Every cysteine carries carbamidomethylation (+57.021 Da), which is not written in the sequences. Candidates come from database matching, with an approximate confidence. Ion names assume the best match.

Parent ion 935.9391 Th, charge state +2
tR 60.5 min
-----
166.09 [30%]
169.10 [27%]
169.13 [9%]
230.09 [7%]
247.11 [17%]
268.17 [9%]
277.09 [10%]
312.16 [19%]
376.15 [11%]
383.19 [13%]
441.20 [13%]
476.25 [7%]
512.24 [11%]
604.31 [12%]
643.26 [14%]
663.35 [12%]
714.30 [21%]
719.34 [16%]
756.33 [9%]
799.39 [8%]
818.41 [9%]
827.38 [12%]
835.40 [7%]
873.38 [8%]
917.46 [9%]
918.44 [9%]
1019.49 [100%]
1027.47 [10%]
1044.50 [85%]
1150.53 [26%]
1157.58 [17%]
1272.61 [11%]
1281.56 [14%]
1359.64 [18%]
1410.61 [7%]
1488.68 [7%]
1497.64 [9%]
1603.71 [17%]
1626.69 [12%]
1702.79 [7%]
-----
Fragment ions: 169.10 is b2, 268.17 is b3, 312.16 is internal-PVD, 383.19 is b4, 441.20 is internal-PVDE, 476.25 is y4, 512.24 is b5, 604.31 is y5, 643.26 is internal-PVDESD, 714.30 is b7, 719.34 is y6, 799.39 is a8, 818.41 is y7, 827.38 is b8, 1027.47 is y9-NH3, 1044.50 is y9, 1157.58 is y10, 1272.61 is y11, 1359.64 is y12, 1488.68 is y13, 1603.71 is y14, 1702.79 is y15
Possible sequences:
1. APVDESDLPEVDQNTNK 99%
Modifications: none
Molecular formula: C77H123N21O33
Monoisotopic mass: 1869.8592 Da
Matched intensity: 54%
Bonds covered: 11 of 16
Taxon: Bombyx mori
Another precursor seems to contribute: VM[Oxidation]ESEMMPSGDGQTMVK (2+), giving 247.11 is b2, 376.15 is b3, 663.35 is y6, 835.40 is y8, 1019.49 is y10, 1150.53 is y11, 1281.56 is y12, 1410.61 is y13, 1497.64 is y14, 1626.69 is y15

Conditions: The origin of the sample is Bombyx mori. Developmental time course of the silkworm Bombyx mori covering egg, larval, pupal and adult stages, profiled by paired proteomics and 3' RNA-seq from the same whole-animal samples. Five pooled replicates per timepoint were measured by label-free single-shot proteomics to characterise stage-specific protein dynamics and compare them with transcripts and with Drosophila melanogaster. Experimental condition: material: whole animal; time: pupa, day 3 post-pupation; stage: pupa. The peptides result from digestion with trypsin. Tandem mass spectra were obtained on Orbitrap Exploris 480 by means of HCD fragmentation.